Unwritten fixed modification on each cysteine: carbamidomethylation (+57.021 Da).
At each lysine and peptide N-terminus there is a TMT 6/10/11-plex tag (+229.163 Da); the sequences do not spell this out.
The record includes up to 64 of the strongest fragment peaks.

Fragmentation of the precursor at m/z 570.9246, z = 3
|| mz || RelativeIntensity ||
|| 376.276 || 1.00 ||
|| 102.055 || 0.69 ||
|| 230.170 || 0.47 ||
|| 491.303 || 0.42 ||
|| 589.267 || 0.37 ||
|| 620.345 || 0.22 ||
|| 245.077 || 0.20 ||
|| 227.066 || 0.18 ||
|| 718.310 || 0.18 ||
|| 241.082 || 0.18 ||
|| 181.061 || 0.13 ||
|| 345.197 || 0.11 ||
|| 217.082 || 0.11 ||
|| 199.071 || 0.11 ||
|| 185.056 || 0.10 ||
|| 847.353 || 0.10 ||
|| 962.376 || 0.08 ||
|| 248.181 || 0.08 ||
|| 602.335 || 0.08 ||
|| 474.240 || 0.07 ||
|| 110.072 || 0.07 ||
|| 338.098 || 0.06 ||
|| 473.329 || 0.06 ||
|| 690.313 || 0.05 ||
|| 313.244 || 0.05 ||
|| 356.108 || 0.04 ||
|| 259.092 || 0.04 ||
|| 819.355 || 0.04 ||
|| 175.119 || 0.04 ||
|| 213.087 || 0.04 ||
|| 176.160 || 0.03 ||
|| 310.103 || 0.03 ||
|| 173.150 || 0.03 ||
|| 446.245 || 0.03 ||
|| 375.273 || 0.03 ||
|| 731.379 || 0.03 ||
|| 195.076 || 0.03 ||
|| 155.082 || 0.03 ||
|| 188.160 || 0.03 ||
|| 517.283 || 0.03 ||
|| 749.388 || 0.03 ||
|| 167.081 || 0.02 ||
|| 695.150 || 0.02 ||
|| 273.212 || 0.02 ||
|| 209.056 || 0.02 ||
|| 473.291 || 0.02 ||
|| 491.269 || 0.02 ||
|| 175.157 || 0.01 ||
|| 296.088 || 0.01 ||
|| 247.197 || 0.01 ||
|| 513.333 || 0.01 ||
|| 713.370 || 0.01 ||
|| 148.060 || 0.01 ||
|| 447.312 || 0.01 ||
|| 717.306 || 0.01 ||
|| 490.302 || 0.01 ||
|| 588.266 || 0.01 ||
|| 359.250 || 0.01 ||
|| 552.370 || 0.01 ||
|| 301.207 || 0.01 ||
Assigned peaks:
* 376.276 = y1
* 102.055 = Imm-E
* 230.170 = tag ion
* 491.303 = y2
* 589.267 = b3
* 620.345 = y3
* 245.077 = int. ED
* 227.066 = int. ED-H2O
* 718.310 = b4
* 241.082 = int. EE-H2O
* 345.197 = b1
* 217.082 = int. ED-CO
* 847.353 = b5
* 962.376 = b6
* 602.335 = y3-H2O
* 474.240 = b2
* 690.313 = a4
* 259.092 = int. EE
* 819.355 = a5
* 446.245 = a2
* 731.379 = y4-H2O
* 749.388 = y4
* 473.291 = y2-H2O
* 359.250 = y1-NH3
Interpretation: DEDEEDEEDK (confident, 99%)
Mods: only the fixed ones
Elemental formula: C63[13C]8H109N13[15N]2O33
Mass error: -0.1 ppm
Organism: Homo sapiens
Precursor neutral mass: 1709.752 Da
Order not shown by the fragments: none

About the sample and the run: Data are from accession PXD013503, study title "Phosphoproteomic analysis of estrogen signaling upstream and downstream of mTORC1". Organism of origin: Homo sapiens. Sample conditions: strain: MCF-7; material: cells; mixed conditions: estrogen; estrogen plus rapamycin. These spectra were measured on Q Exactive.